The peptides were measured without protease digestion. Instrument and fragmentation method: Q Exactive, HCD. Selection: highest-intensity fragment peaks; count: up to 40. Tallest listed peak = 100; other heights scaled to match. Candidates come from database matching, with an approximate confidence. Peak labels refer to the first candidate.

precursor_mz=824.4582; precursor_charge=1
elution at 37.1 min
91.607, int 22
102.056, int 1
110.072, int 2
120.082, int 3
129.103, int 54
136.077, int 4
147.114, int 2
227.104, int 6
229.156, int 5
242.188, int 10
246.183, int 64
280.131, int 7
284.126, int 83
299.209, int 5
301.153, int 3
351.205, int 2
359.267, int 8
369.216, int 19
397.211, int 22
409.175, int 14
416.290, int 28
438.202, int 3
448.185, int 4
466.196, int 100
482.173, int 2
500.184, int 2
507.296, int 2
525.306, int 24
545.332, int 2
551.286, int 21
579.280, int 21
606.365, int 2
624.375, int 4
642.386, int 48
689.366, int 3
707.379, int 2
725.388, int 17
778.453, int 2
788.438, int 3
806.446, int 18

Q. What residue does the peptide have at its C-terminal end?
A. V (valine).

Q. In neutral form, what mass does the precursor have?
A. Taking the proton mass 1.00728 off the m/z and then multiplying by 1 gives 823.451 Da.

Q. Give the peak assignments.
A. {"246.183": "y2", "359.267": "y3", "416.290": "y4", "545.332": "y5", "642.386": "y6", "280.131": "b3", "409.175": "b4", "466.196": "b5", "579.280": "b6", "707.379": "b7", "624.375": "y6-H2O", "448.185": "b5-H2O", "689.366": "b7-H2O", "438.202": "a5", "551.286": "a6", "806.446": "precursor-H2O", "227.104": "int. PE", "242.188": "int. LK", "284.126": "int. PEG", "299.209": "int. GLK", "397.211": "int. PEGL", "525.306": "int. PEGLK", "102.056": "imm(E)"}

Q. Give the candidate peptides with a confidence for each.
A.
#1 [Gln->pyro-Glu]-QAPEGLKV - confident

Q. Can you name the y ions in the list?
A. y2, y3, y4, y5 and y6.

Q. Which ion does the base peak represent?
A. That's b5 at m/z 466.196, in other words the first 5 residues (QAPEG), charge 1+.

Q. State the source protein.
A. Zinc finger protein 609 (ZNF609, O15014), residues 1092 to 1099.

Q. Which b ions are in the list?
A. b3, b4, b5, b6 and b7.